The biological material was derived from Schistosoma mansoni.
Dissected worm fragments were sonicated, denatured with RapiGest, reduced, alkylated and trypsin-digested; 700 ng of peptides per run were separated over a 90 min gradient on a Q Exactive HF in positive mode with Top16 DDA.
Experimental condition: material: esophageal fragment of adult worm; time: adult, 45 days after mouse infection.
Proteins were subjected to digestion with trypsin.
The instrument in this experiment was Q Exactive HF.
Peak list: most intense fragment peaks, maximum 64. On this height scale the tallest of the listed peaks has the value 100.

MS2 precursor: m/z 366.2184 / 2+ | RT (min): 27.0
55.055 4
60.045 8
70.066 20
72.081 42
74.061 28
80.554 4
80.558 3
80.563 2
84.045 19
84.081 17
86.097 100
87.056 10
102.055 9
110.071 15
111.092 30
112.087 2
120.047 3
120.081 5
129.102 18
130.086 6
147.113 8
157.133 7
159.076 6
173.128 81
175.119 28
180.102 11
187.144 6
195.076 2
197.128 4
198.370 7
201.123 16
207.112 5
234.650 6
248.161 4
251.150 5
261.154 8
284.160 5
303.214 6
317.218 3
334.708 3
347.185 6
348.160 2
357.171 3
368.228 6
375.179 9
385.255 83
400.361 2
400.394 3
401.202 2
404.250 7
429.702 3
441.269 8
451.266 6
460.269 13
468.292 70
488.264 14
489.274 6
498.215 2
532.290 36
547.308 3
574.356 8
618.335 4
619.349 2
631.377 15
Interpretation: LADALTK (prob. 45%); else IASEALK (prob. 15%)
Measured neutral mass: 730.422 Da
Marked peaks, taking the likeliest candidate:
ion	m/z
immonium T	74.061
immonium K-NH3	84.081
immonium L/I	86.097
y1-H2O	129.102
y1-NH3	130.086
y1	147.113
a2	157.133
y2	248.161
y5	547.308
y6	618.335